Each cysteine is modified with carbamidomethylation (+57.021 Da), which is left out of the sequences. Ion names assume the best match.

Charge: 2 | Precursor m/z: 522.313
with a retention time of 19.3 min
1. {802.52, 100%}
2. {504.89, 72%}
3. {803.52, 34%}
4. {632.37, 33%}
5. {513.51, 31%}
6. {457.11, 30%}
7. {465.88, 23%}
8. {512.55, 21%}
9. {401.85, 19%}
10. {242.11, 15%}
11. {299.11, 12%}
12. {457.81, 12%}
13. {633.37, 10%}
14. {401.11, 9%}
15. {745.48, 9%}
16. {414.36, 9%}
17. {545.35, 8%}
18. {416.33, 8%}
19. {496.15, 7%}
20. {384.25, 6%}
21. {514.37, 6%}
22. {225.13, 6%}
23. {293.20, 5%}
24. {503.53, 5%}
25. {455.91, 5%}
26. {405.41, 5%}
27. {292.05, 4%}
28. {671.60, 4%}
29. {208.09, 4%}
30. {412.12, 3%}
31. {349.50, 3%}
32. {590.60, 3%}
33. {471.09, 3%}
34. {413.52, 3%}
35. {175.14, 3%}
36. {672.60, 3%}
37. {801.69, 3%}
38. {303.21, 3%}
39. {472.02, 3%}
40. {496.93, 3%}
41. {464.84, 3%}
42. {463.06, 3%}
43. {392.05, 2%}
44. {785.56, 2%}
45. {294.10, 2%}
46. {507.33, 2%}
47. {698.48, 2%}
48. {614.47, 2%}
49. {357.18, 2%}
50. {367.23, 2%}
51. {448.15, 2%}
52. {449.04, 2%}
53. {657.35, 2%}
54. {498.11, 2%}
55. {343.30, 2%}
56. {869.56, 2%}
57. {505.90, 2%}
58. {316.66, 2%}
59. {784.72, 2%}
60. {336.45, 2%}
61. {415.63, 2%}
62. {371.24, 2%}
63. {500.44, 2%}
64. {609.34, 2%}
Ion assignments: y_1 +R 175.14, y_2 +K 303.21, y_3 +L 416.33, y_4 +E 545.35, y_5 +S 632.37, y_6 +L 745.48, y_7 +G 802.52, y_7(2+) 401.85, y_8(2+) +Q 465.88, b_2 +LQ 242.11, b_3 +G 299.11, b_8 869.56, y_5-18 614.47, b_2-17 225.13, a_4 384.25, prec-18(2+) 513.51, y_5 M+1 633.37, y_7 M+1 803.52
Candidate sequences:
#1 LQGLSELKR 0.99
Modifications: none
Formula: C45H82N14O14
Bond coverage: 8 of 8
Protein: Small ribosomal subunit protein uS5 (rpsE, P21467)
Location: 141-149
Organism: Bacillus subtilis

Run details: Derived from Bacillus subtilis subsp. subtilis str. 168. Recorded for this sample: strain: 168 trp+; material: cells (intracellular proteins); extract: Arg-C digest; method: LTQ Orbitrap Elite, CID. Fragmentation technique: CID. Fragment masses are of low resolution, good to about 0.5 m/z.